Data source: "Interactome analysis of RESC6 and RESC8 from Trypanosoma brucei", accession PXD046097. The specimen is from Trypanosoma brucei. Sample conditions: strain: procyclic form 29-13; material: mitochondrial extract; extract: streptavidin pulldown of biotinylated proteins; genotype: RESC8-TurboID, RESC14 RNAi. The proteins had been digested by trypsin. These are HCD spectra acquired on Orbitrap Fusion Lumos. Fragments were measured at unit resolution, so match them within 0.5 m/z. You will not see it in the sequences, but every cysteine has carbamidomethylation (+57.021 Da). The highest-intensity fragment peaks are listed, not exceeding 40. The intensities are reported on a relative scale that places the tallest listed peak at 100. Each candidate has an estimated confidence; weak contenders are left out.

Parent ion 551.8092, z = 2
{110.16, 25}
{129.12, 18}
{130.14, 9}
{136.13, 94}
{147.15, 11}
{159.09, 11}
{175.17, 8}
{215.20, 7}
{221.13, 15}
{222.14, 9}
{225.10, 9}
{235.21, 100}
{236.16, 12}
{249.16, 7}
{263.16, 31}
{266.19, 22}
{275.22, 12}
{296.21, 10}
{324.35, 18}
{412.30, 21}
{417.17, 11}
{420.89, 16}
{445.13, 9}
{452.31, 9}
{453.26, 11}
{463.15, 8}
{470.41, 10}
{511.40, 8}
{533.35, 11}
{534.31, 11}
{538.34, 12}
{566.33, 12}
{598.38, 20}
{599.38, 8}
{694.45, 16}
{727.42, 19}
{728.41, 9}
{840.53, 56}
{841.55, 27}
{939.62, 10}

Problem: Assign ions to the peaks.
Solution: 147.15 y1 +K | 275.22 y2 +K | 412.30 y3 +H | 598.38 y4 +W | 727.42 y5 +E | 840.53 y6 +L | 420.89 y6++ | 939.62 y7 +V | 470.41 y7++ | 263.16 b2 +YV | 129.12 y1-H2O | 235.21 a2 | 110.16 imm(H) | 159.09 imm(W) | 599.38 y4 isotope | 728.41 y5 isotope | 841.55 y6 isotope

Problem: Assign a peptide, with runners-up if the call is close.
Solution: YVLEWHKK
Confidence in the match: firm

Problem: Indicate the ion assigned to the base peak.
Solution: The m/z 235.21 peak is a2, meaning the first 2 residues (YV), charge 1+, minus CO.

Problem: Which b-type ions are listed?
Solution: b2.